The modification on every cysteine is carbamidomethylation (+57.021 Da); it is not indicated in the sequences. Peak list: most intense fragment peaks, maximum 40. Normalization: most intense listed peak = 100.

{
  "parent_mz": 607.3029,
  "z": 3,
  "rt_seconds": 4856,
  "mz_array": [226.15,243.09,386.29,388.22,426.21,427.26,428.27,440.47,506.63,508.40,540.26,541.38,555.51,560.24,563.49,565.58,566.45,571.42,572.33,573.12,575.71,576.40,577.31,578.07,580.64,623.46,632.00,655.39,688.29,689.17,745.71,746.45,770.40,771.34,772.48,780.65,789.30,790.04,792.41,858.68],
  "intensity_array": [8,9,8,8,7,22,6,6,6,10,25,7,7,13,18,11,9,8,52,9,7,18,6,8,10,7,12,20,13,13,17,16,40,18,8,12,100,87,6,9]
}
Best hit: NQSDLK(+8)DLQDDIQNR(+10)
How sure: near certain, 99%
Close rivals: nothing close
Mods: a heavy SILAC label on K6 and a heavy SILAC label on R15 | Chemical formula: C60[13C]12H120N18[15N]6O30 | Theoretical neutral mass: 1818.8827 Da | Precursor mass error: +2.3 ppm | Intensity explained: 43% | Backbone bonds with an ion: 4 of 14 | Observed mass: 1818.887 Da
Annotation: y13(2+) = 789.30; y6 = 770.40; y4 or b5-H2O = 540.26; y3 = 427.26; y5 = 655.39; y6 13C = 771.34; y11(2+) or b12-H2O(2+) = 688.29; y10(2+) or b11-H2O(2+) = 632.00; y13-H2O(2+) = 780.65; b2 = 243.09; b2-NH3 = 226.15; b7-NH3 = 792.41; y3 13C = 428.27

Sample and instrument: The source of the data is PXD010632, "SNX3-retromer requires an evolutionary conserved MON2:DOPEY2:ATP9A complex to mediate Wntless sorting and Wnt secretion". This one is from Homo sapiens. Experimental condition: strain: RPE-1; material: cell lysate; extract: GFP nanotrap immunoprecipitation; silac channels: GFP (light), GFP-SNX3 (medium), GFP-SNX12 (heavy). Protease: trypsin. Instrument: LTQ Orbitrap Velos (fragmentation by CID). Fragment masses are of low resolution, good to about 0.5 m/z.